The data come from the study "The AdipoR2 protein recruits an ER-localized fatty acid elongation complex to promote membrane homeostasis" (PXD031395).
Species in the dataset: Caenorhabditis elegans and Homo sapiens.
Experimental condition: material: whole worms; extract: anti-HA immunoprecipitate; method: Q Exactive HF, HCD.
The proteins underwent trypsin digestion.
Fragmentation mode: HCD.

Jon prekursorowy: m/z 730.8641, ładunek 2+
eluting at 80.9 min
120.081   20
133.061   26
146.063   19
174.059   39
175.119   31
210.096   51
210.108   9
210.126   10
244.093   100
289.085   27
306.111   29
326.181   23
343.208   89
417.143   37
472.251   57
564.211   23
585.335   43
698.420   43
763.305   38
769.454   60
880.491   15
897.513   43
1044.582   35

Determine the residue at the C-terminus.
Arginine, R.

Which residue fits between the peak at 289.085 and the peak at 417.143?
The gap amounts to 128.058; the matching residue is glutamine (Q) at residue mass 128.059.

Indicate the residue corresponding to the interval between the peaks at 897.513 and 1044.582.
They sit 147.069 apart, and that matches phenylalanine (F) (residue mass 147.068).

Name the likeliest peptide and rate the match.
(+42.01)-MDQFQALIEPAR, 99%

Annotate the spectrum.
244.093 int(DQ); 343.208 y3; 769.454 y7; 472.251 y4; 585.335 y5; 897.513 y8; 698.420 y6; 174.059 b1; 763.305 b6; 417.143 b3; 1044.582 y9; 175.119 y1; 289.085 b2; 564.211 b4; 326.181 y3-NH3; 120.081 imm(F); 146.063 a1; 880.491 y8-NH3

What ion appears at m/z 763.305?
That's b6 at m/z 763.305, in other words the first 6 residues (MDQFQA), charge 1+.

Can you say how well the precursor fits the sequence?
The expected m/z is 730.8638, making the error +0.5 ppm.

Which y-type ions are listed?
y1, y3, y4, y5, y6, y7, y8 and y9.